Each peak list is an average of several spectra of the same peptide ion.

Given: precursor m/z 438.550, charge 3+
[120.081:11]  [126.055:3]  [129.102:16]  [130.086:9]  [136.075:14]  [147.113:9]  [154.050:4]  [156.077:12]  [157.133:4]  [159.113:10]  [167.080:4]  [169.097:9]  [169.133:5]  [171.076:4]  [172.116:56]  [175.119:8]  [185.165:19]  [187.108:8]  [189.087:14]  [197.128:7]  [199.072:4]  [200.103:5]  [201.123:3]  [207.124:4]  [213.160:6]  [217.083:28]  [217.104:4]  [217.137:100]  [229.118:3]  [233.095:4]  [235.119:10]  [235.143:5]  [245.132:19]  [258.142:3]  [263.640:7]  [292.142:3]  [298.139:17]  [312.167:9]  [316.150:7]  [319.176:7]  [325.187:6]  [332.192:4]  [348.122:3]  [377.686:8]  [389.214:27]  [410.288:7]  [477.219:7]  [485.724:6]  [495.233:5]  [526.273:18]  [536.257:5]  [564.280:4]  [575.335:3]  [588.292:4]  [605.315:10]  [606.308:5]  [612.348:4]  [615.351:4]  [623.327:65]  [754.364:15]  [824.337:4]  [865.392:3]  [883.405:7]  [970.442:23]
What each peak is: 217.137 [a2+]; 623.327 [y6+]; 217.083 [internal SE]; 389.214 [y4+]; 970.442 [y9+]; 185.165 [internal LV-CO]; 245.132 [b2+]; 526.273 [y5+]; 298.139 [internal VSE-H2O]; 129.102 [y1-H2O+]; 754.364 [y7+]; 189.087 [internal SE-CO]; 159.113 [internal VS-CO]; 235.119 [internal PH]; 147.113 [y1+]; 169.097 [internal VS-H2O]; 312.167 [y6++]; 130.086 [y1-NH3+]; 377.686 [y7++]; 187.108 [internal VS]; 316.150 [internal VSE]; 263.640 [y5++]; 883.405 [y8+]; 477.219 [internal PHGGQ]; 213.160 [internal LV]; 485.724 [y9++]; 199.072 [internal SE-H2O]; 332.192 [y3+]; 207.124 [internal PH-CO]; 348.122 [internal SEM]; 258.142 [y2-NH3+]; 292.142 [internal PHG]; 865.392 [y8-H2O+]
Proposed peptide: MLVSEMPHGGQK 0.99
Chemical formula: C55H92N16O17S2
Theoretical neutral mass: 1312.6268 Da
Share of listed intensity explained: 69%
Residues the ladder does not order: M1-L2, G10-Q11

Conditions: Species sampled: Escherichia coli. Fragmentation method: HCD.